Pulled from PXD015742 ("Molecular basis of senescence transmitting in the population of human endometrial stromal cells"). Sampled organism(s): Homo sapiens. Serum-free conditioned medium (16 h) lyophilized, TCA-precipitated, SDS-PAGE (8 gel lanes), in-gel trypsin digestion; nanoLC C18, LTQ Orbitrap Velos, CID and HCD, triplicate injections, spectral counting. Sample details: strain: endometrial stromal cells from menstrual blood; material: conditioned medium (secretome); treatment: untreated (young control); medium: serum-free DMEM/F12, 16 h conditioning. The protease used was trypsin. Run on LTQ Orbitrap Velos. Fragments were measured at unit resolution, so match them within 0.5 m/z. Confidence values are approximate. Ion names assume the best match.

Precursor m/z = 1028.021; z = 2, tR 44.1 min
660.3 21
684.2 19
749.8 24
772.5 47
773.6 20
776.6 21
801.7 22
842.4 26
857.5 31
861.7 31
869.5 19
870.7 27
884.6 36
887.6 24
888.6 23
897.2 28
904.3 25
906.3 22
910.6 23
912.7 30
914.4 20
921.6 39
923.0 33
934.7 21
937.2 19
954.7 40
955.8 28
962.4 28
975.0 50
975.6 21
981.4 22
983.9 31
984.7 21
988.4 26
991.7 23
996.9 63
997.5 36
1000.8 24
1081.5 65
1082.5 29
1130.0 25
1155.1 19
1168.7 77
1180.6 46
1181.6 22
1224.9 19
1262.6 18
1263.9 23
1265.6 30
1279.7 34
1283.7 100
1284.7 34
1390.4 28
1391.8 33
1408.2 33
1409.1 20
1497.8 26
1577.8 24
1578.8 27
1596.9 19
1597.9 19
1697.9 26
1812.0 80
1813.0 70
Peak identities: 1497.8 [y(14)] | 1697.9 [y(16)] | 1812.0 [b(18)] | 981.4 [y(9)-17] | 749.8 [b(15)^2 or y(14)^2] | 1813.0 [b(18) 13C]
Potential peptides:
* KSAAAEAPTDDQPTDLSLPK - 0.65
* something unlisted - 0.35
Observed mass: 2054.027 Da